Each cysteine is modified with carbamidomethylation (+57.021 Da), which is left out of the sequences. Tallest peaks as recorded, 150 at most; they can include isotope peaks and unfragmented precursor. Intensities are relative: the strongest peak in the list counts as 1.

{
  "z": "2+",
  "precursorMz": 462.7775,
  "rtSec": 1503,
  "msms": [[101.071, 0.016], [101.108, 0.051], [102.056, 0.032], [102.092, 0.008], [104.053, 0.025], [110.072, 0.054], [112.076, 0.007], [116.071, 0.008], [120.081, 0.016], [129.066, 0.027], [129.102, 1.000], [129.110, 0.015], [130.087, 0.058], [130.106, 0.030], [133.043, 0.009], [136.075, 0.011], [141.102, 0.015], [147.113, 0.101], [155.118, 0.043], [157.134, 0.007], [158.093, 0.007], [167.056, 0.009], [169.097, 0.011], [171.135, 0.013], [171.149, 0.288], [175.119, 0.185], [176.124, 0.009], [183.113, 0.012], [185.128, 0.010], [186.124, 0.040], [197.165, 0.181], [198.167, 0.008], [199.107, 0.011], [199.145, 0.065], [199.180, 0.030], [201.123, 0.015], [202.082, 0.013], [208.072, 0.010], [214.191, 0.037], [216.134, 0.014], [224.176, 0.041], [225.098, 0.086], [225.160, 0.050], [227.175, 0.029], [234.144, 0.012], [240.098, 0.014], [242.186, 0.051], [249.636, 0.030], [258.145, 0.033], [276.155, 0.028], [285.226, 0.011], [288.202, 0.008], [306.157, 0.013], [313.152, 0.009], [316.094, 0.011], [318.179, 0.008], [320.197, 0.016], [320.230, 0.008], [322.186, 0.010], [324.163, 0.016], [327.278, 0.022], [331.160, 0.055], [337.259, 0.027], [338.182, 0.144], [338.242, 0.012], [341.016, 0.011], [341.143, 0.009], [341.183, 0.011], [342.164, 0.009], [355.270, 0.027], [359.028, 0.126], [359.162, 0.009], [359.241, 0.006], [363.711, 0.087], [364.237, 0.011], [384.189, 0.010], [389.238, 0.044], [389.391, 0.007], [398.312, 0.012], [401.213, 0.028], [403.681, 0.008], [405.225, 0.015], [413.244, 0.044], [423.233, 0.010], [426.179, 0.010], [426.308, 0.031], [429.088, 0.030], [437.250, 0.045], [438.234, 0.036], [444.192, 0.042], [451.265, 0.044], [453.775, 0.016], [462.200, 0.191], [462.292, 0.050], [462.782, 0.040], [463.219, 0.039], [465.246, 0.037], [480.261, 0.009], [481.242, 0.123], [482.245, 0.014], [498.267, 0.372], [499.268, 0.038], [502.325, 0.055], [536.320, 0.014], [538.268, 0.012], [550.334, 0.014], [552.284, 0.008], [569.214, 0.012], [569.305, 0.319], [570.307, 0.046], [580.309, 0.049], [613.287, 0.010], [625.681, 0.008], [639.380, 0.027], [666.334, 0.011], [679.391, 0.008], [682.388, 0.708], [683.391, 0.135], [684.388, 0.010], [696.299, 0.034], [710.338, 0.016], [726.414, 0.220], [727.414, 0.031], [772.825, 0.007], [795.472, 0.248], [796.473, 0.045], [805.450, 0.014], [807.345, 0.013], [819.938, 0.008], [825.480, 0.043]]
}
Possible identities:
1. VVSHLIEK (high)
Molecular formula: C42H73N11O12 | Theoretical neutral mass: 923.5440 Da | Backbone bonds with an ion: 7 of 7 | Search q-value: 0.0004 | Measured neutral mass: 923.540 Da | Stretches of unproven order: none
Identified fragments: 147.11 [y1+], 276.16 [y2+], 389.24 [y3+], 502.33 [y4+], 639.38 [y5+], 320.20 [y5++], 726.41 [y6+], 363.71 [y6++], 825.48 [y7+], 413.24 [y7++], 199.15 [b2+], 423.23 [b4+], 536.32 [b5+], 129.10 [y1-H2O+], 130.09 [y1-NH3+], 258.15 [y2-H2O+], 405.23 [b4-H2O+], 171.15 [a2+], 453.78 [precursor-H2O++], 462.78 [precursor++], 101.11 [K immonium], 102.06 [E immonium], 110.07 [H immonium], 130.11 [y1-H2O+ isotope], 727.41 [y6+ isotope]

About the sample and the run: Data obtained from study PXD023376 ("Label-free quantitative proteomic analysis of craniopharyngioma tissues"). Derived from Homo sapiens. Label-free proteomic comparison of the two craniopharyngioma subtypes, adamantinomatous (ACP) and papillary (PCP), using frozen tumor tissue. Six ACP and six PCP tumors were each analysed by single-run LC-MS/MS to find subtype-associated protein changes. Experimental condition: material: tumor tissue; clinical group: adamantinomatous craniopharyngioma. Proteins were proteolysed with trypsin. Acquisition details: instrument Q Exactive Plus, fragmentation HCD.